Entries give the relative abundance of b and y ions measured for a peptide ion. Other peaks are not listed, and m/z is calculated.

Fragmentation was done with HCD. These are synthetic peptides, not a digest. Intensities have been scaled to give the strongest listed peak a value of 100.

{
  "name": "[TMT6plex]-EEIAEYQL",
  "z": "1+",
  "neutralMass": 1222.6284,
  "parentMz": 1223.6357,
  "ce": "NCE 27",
  "mz": [801.4192, 601.3395, 488.2554, 672.3766, 964.4825, 359.2128, 1092.5410, 260.1605, 423.2238],
  "intensity": [100, 68, 64, 58, 42, 25, 20, 3, 2],
  "label": ["b5", "b3", "b2", "b4", "b6", "b1", "b7", "y2", "y3"]
}

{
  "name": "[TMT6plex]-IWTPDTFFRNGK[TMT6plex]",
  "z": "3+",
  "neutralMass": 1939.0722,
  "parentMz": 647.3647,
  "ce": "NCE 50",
  "mz": [343.2543, 529.3336, 630.3813, 547.3401, 433.2972, 842.4610, 376.2757, 943.5087, 549.8165, 1098.6257, 1310.7054, 655.8564, 703.4412, 1213.6527, 1237.6455, 425.7585, 799.4199, 850.5096, 997.5781],
  "intensity": [100, 47, 41, 36, 33, 25, 17, 12, 8, 8, 5, 2, 2, 2, 2, 1, 1, 1, 1],
  "label": ["b1", "b2", "b3", "y3", "y2", "b5", "y1", "b6", "y7^2", "y7", "y9", "y9^2", "y4", "y8", "b8", "y5^2", "y11^2", "y5", "y6"]
}

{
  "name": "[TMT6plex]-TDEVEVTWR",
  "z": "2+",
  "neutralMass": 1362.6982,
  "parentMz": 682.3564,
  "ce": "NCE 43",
  "mz": [175.1190, 803.3984, 575.2874, 446.2448, 674.3558, 561.3143, 918.4680, 361.1983, 902.4669, 789.4254, 331.2179, 462.2459, 690.3569, 1003.5145, 1033.4949],
  "intensity": [100, 100, 86, 63, 53, 33, 29, 23, 21, 18, 17, 14, 8, 8, 8],
  "label": ["y1", "b5", "b3", "b2", "b4", "y4", "y7", "y2", "b6", "y6", "b1", "y3", "y5", "b7", "y8"]
}

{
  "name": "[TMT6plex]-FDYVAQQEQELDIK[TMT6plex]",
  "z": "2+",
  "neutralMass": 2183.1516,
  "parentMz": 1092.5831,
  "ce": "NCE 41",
  "mz": [492.2656, 655.3289, 489.3598, 754.3973, 376.2757, 825.4344, 604.3867, 953.4930, 377.2386, 717.4708, 1081.5516, 1210.5941, 846.5134, 1338.6527, 1430.7688, 1467.6953, 974.5720, 1103.6146, 1695.8064],
  "intensity": [100, 60, 58, 41, 40, 27, 18, 18, 14, 12, 7, 7, 6, 3, 3, 3, 2, 2, 2],
  "label": ["b2", "b3", "y2", "b4", "y1", "b5", "y3", "b6", "b1", "y4", "b7", "b8", "y5", "b9", "y10", "b10", "y6", "y7", "b12"]
}

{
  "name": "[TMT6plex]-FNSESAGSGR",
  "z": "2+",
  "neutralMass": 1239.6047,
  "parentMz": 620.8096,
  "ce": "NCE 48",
  "mz": [175.1190, 707.3562, 377.2386, 534.2631, 794.3882, 578.3136, 491.2816, 232.1404, 376.1939, 750.3376, 864.3806, 663.3057, 922.4468, 1066.5002, 447.2310, 319.1725],
  "intensity": [100, 42, 35, 35, 29, 26, 21, 18, 13, 13, 12, 10, 10, 10, 8, 7],
  "label": ["y1", "b4", "b1", "y6", "b5", "b3", "b2", "y2", "y4", "y8", "y9", "y7", "b7", "b9", "y5", "y3"]
}

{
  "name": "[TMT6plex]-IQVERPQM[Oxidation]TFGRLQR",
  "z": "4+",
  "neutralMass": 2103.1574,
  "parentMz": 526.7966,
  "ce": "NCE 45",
  "mz": [471.3128, 175.1190, 388.7299, 343.2543, 570.3813, 540.8218, 416.2616, 699.4238, 428.2661, 303.1775, 439.2538, 315.1957, 476.7925, 776.4526, 286.6850, 576.8008, 625.3271, 877.5002, 901.5009, 601.3363, 738.3975, 1024.5356],
  "intensity": [100, 82, 81, 68, 36, 34, 33, 29, 22, 19, 15, 7, 7, 4, 3, 3, 3, 3, 3, 2, 2, 2],
  "label": ["b2", "y1", "y6^2", "b1", "b3", "b7^2", "y3", "b4", "b5^2", "y2", "y7^2", "y5^2", "b6^2", "y6", "y4^2", "y9^2", "y10^2", "y7", "b13^2", "b13^3", "b10^2", "y8"]
}

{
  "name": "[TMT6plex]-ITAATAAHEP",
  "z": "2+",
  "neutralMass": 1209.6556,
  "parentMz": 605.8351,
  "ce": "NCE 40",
  "mz": [829.4981, 758.4610, 687.4238, 586.3762, 343.2543, 515.3391, 444.3019, 483.7821, 548.3034, 116.0706, 382.1721],
  "intensity": [100, 70, 44, 26, 14, 14, 7, 7, 6, 5, 3],
  "label": ["b7", "b6", "b5", "b4", "b1", "b3", "b2", "b8^2", "b9^2", "y1", "y3"]
}